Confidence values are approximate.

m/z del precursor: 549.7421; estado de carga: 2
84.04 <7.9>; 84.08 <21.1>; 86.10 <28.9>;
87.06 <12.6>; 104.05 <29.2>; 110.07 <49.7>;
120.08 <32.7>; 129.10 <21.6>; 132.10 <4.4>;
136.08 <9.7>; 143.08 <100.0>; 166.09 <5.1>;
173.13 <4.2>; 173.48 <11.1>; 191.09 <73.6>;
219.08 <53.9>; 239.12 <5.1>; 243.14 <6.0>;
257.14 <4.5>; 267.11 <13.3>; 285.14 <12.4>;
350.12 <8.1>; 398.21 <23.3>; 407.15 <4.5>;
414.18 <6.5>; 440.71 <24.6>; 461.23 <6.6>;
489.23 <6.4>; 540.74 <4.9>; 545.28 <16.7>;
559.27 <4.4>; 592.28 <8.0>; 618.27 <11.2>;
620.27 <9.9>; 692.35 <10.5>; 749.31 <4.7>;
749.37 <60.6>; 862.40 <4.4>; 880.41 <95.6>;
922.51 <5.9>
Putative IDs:
* SMMGFFHEL (0.99)
Mods: none
Calculated monoisotopic mass: 1097.4674 Da
Precursor error: +2.0 ppm
Source protein: 2-oxoadipate dehydrogenase complex component E1 (DHTKD1, Q96HY7)
Neutral mass: 1097.470 Da
Identified fragments: 84.04 = imm E-18, 86.10 = imm L/I, 104.05 = imm M, 110.07 = imm H, 120.08 = imm F, 132.10 = y1, 191.09 = a2, 219.08 = b2, 239.12 = internal HE-28, 243.14 = y2-18, 257.14 = internal FH-28, 267.11 = internal HE, 285.14 = internal FH, 350.12 = b3, 398.21 = y3, 407.15 = b4, 414.18 = internal FHE, 440.71 = y7^2, 489.23 = internal GFFH, 540.74 = precursor-18^2, 545.28 = y4, 692.35 = y5, 749.37 = y6, 862.40 = y7-18, 880.41 = y7

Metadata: The material is from Homo sapiens. The study characterises the HLA class I immunopeptidome of an Ewing sarcoma cell line expressing HLA-A*02:01 to find presented epitopes of the tumour-associated antigen LOXHD1. Cells were analysed before and after interferon gamma exposure, and the eluted peptides were fractionated into pools before LC-MS. Proteolytic digestion was not part of the sample preparation. Mass spectrometer: Orbitrap Fusion. Fragmentation method: HCD.